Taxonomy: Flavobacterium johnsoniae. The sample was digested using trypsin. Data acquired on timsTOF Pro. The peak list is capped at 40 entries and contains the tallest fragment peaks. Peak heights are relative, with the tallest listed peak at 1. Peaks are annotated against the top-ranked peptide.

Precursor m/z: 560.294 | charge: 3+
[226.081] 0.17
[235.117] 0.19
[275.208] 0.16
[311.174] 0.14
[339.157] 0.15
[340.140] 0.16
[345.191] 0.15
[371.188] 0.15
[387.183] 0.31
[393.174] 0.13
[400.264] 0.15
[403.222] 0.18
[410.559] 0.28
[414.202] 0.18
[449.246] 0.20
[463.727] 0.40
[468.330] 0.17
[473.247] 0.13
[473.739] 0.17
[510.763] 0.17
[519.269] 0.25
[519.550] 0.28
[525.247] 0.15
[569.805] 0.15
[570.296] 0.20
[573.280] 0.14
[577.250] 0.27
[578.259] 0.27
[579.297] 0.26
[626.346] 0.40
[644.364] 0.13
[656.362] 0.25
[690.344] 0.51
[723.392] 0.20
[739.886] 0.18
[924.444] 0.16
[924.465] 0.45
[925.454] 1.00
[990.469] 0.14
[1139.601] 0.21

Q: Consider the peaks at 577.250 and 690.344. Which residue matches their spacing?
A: It works out to 113.094, which fits leucine or isoleucine (L/I) (residue mass 113.084).

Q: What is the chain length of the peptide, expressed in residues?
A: The peptide is 15 residues long.

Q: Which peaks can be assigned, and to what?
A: 226.081 b(2)-H2O, 414.202 y(7) 2+, 449.246 int(TLPH), 510.763 y(9)-NH3 2+, 519.269 y(9) 2+, 569.805 y(10) 2+, 577.250 y(5), 626.346 y(11) 2+, 690.344 y(6), 924.444 y(8)

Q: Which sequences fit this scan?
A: ENLALTLPHLSDAER
Confidence: 0.99

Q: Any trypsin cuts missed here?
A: Missed cleavages: none.

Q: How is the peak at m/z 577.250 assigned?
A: Peak m/z 577.250 -> y(5): the last 5 residues (SDAER), charge 1+.

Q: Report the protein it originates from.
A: KDO2-lipid IV(A) lauroyltransferase (SAMN05444388_11431, A0A1M5UKN0), residues 48 to 62.